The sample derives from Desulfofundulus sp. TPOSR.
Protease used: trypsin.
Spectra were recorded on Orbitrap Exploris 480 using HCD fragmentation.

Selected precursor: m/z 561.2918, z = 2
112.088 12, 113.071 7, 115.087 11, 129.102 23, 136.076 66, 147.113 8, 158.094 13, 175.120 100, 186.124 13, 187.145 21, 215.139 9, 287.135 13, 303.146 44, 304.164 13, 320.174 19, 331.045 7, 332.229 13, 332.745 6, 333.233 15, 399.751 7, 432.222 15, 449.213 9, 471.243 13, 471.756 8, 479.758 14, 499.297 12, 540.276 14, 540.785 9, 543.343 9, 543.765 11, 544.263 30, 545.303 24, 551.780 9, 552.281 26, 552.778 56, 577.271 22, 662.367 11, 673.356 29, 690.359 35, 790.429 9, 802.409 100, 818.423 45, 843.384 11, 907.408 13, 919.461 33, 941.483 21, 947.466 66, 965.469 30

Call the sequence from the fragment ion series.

Charge 2+ and m/z 561.2918 put the neutral mass of the precursor at 1120.569 Da.

y ladder as read from the C-terminus, with water plus a proton (19.018) as the base:
y1 175.120: +156.102 = R
y2 304.164: +129.044 = E
y3 432.222: +128.058 = Q
y4 545.303: +113.081 = L/I
y5 673.356: +128.053 = Q
y6 802.409: +129.053 = E
End of the y ladder to MH+: 319.17 = perhaps R + Y (order unknown)

For the b series, read from the N-terminus and start from a proton (1.007):
b2 320.174: +319.167 = perhaps R + Y (order unknown)
b3 449.213: +129.039 = E
b4 577.271: +128.058 = Q
b5 690.359: +113.088 = L/I
b6 818.423: +128.064 = Q
b7 947.466: +129.043 = E
Last b ion to whole peptide (MH+, less water): 156.10 = R

What the steps support is {319.167}EQLQER; they leave the rest open. Mass does not tell L from I, so L stands for either.

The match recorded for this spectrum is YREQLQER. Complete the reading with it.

The gap of 319.167 is YR, calculated 319.164.
Whole peptide: calculated 1120.563 Da, measured 1120.569.

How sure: near certain, 99%
Annotated peaks: 175.120 y1+ +R, 304.164 y2+ +E, 432.222 y3+ +Q, 545.303 y4+ +L, 673.356 y5+ +Q, 802.409 y6+ +E, 479.758 y7++ +R, 320.174 b2+ +YR, 449.213 b3+ +E, 577.271 b4+ +Q, 690.359 b5+ +L, 818.423 b6+ +Q, 947.466 b7+ +E, 158.094 y1-NH3+, 287.135 y2-NH3+, 941.483 y7-NH3+, 471.243 y7-NH3++, 303.146 b2-NH3+, 662.367 a5+, 790.429 a6+, 919.461 a7+, 552.281 precursor-H2O++, 552.778 precursor-NH3++, 112.088 imm. R-NH3, 136.076 imm. Y